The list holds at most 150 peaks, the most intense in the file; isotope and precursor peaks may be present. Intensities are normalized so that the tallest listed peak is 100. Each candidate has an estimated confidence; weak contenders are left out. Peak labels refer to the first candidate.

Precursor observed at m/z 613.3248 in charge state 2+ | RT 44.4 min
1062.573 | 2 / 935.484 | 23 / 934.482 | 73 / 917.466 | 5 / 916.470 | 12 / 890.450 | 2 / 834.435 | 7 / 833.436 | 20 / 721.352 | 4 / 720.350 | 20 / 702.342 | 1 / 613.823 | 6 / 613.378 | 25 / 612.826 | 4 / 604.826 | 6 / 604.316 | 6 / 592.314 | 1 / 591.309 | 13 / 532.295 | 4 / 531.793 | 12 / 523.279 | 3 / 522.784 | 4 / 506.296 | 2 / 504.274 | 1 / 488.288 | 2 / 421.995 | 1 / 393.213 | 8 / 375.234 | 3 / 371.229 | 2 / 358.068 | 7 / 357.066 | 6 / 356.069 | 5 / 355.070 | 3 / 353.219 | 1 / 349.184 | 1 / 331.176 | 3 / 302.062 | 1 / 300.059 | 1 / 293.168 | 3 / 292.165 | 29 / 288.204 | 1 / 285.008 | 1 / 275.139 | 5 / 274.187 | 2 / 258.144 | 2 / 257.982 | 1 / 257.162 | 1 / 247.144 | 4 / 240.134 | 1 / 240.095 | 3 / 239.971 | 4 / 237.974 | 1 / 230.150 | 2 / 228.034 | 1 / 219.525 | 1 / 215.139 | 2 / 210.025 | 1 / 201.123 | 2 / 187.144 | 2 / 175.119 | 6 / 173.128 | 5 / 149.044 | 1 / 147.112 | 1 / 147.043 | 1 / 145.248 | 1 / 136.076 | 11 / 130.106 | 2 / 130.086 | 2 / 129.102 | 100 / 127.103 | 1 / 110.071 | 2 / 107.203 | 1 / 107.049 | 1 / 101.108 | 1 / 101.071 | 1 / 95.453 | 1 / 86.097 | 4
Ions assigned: 175.119 y1+ +R, 274.187 y2+ +V, 375.234 y3+ +T, 504.274 y4+ +E, 591.309 y5+ +S, 720.350 y6+ +E, 833.436 y7+ +I, 934.482 y8+ +T, 1062.573 y9+ +K, 531.793 y9++, 292.165 b2+ +YK, 393.213 b3+ +T, 506.296 b4+ +I, 257.162 y2-NH3+, 702.342 y6-H2O+, 916.470 y8-H2O+, 522.784 y9-H2O++, 523.279 y9-NH3++, 275.139 b2-NH3+, 488.288 b4-H2O+, 604.316 parent-H2O++, 173.128 int(TV-CO), 187.144 int(TI-CO), 201.123 int(TV), 215.139 int(TI), 230.150 int(KT), 86.097 immonium L/I, 101.108 immonium K, 136.076 immonium Y, 293.168 b2+ isotope, 532.295 y9++ isotope, 592.314 y5+ isotope, 721.352 y6+ isotope, 834.435 y7+ isotope, 917.466 y8-H2O+ isotope, 935.484 y8+ isotope
Suggested sequence: YKTIESETVR
Confidence: 99%
Modifications: none
Error: +0.0 ppm
Matched intensity: 58%
Bond coverage: 9 of 9
Protein match: Mitochondrial import inner membrane translocase subunit TIM44 (TIMM44, O43615)
Protein positions: 104-113
Organism: Homo sapiens
Order taken from the database: none

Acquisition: Species in the dataset: Homo sapiens and Mus musculus. Proteins were proteolysed with trypsin. The mass spectrometer was Q Exactive.